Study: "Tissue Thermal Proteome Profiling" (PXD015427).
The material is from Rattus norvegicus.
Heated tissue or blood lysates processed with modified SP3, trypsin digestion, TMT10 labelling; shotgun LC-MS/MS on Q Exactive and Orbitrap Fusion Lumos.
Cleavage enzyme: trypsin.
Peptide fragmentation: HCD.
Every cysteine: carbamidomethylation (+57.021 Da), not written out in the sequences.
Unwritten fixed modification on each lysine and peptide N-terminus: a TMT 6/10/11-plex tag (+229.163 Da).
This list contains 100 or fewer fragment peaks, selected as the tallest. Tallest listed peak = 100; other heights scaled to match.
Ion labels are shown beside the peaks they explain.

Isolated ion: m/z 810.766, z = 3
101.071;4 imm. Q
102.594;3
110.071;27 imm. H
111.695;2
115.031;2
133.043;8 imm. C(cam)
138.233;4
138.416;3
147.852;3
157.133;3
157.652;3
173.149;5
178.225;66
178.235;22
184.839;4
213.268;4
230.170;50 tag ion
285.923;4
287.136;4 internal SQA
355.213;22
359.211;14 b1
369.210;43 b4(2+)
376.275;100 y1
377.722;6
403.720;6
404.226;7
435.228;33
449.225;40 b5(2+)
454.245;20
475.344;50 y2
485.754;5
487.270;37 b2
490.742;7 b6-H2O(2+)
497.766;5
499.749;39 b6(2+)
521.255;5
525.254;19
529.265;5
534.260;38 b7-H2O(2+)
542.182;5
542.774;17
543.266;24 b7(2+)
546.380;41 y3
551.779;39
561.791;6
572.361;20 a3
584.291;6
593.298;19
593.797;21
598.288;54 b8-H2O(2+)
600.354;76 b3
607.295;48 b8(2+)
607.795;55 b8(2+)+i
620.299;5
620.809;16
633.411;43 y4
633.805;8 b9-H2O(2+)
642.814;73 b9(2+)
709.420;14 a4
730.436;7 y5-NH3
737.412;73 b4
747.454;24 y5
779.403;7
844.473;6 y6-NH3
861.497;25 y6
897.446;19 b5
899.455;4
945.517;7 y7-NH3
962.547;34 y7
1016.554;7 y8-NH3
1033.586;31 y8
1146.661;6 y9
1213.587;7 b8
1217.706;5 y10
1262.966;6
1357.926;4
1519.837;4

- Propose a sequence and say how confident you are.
  1) EQLHCTSQALATNNSAVK (prob. 99%)

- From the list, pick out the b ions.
  b1, b2, b3, b4, b5, b6, b7, b8 and b9.